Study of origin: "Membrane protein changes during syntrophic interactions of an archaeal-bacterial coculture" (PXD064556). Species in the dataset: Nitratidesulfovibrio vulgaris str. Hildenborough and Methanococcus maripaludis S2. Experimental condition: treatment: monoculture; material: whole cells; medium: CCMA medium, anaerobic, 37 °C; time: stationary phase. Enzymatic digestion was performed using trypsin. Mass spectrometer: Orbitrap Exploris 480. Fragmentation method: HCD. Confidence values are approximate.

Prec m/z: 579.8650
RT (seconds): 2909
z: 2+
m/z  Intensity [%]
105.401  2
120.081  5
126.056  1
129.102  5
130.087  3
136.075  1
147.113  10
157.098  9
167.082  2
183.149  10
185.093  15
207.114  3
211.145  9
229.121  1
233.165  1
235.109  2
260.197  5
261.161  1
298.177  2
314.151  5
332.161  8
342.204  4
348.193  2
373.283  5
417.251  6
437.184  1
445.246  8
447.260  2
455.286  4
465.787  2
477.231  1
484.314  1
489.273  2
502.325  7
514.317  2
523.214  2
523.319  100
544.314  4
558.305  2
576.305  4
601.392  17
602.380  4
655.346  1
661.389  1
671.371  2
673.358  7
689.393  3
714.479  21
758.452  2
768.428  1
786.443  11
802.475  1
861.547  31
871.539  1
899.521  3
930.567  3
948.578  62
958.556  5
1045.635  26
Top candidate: IPSFIVELLK
How sure: 99%
Calculated monoisotopic mass: 1157.7060 Da
Explained intensity: 93%
Bonds covered: 9 of 9
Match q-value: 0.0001
From protein: Flagella accessory protein D (flaD, Q6LWN9)
Peak assignments: 120.081 (immonium F), 129.102 (y1-H2O), 130.087 (y1-NH3), 147.113 (y1), 157.098 (int(PS-CO)), 167.082 (int(PS-H2O)), 183.149 (a2), 185.093 (int(PS)), 207.114 (int(SF-CO)), 211.145 (b2), 229.121 (int(VE)), 233.165 (int(FI-CO)), 235.109 (int(SF)), 260.197 (y2), 261.161 (int(FI)), 298.177 (b3), 314.151 (int(PSF-H2O)), 332.161 (int(PSF)), 342.204 (int(IVE)), 348.193 (int(SFI)), 373.283 (y3), 417.251 (a4), 445.246 (b4), 447.260 (int(SFIV)), 455.286 (int(IVEL)), 465.787 (y8-H2O++), 484.314 (y4-H2O), 489.273 (int(FIVE)), 502.325 (y4), 514.317 (y9-H2O++), 523.319 (y9++), 544.314 (int(PSFIV)), 601.392 (y5), 673.358 (int(PSFIVE)), 714.479 (y6), 758.452 (a7), 768.428 (b7-H2O), 786.443 (b7), 861.547 (y7), 899.521 (b8), 930.567 (y8-H2O), 948.578 (y8), 1045.635 (y9)